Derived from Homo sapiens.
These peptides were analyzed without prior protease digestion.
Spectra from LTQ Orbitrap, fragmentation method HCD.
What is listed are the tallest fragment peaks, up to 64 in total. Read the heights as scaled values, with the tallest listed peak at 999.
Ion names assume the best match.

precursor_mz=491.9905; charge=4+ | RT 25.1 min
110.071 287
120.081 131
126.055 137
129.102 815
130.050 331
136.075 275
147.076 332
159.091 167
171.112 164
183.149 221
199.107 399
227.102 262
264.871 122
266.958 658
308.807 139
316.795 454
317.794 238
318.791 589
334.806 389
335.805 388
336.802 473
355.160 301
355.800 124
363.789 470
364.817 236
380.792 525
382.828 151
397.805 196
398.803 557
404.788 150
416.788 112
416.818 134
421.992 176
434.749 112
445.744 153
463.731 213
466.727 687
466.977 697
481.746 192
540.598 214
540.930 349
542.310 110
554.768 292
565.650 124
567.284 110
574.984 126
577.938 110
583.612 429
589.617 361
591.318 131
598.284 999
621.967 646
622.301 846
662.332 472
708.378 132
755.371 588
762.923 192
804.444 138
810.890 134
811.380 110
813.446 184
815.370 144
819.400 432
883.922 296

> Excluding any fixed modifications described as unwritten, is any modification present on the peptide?
No, there is none to report.

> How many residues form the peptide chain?
16 amino acid residues.

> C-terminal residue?
Threonine [T].

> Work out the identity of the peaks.
815.370 (y7), 554.768 (y9 2+ +HR), 598.284 (y10 2+ +S), 662.332 (y11 2+ +K), 755.371 (y12 2+ +W), 819.400 (y13 2+ +Q), 883.922 (y14 2+ +E), 589.617 (y14 3+), 621.967 (y15 3+ +P), 466.727 (y15 4+), 199.107 (b2 +TP), 810.890 (y13-NH3 2+), 171.112 (a2), 355.160 (int PEQ), 110.071 (imm. H), 136.075 (imm. Y), 159.091 (imm. W), 466.977 (y15 4+ isotope), 622.301 (y15 3+ isotope)

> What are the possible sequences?
TPEQWKSHRSYSCRVT [very high]